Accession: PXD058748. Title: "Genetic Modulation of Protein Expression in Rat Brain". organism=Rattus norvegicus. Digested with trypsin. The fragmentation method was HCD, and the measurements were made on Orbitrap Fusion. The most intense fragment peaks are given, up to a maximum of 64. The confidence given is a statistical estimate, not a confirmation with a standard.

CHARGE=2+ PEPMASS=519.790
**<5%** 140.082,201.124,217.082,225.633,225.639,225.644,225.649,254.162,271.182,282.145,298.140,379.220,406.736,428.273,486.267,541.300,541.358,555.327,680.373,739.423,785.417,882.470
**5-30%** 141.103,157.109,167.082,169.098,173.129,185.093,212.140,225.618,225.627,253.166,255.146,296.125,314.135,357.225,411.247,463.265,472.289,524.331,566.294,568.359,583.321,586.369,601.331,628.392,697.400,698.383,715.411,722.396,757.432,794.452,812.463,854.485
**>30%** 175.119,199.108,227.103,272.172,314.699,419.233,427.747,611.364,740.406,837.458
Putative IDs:
1. [Acetyl]-AAPESLRPR 99%
PTMs: acetylation on the N-terminus | Chemical formula: C44H75N15O14 | Monoisotopic mass: 1037.5618 Da | Bonds covered: 8 of 8 | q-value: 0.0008 | Source protein: Na(+)/H(+) exchange regulatory cofactor NHE-RF2 (Nherf2, Q920G2) | Organism: Rattus norvegicus | Order not shown by the fragments: none
Peak assignments: 141.103 int AP-CO, 157.109 y1-H2O+, 167.082 b2-H2O+, 169.098 int AP, 173.129 int SL-CO, 175.119 y1+, 185.093 b2+, 199.108 int PE-CO, 201.124 int SL, 217.082 int ES, 227.103 int PE, 254.162 y2-H2O+, 255.146 y2-NH3+, 271.182 y4++, 272.172 y2+, 282.145 b3+, 296.125 int PES-H2O, 298.140 int APE, 314.135 int PES, 314.699 y5++, 357.225 int SLR, 379.220 y6++, 411.247 y3-NH3+, 419.233 y7-NH3++, 427.747 y7++, 428.273 y3+, 463.265 y8++, 486.267 int ESLR, 524.331 y4-NH3+, 541.358 y4+, 583.321 int PESLR, 611.364 y5-NH3+, 628.392 y5+, 680.373 int PESLRP, 739.423 y6-H2O+, 740.406 y6-NH3+, 757.432 y6+, 837.458 y7-NH3+, 854.485 y7+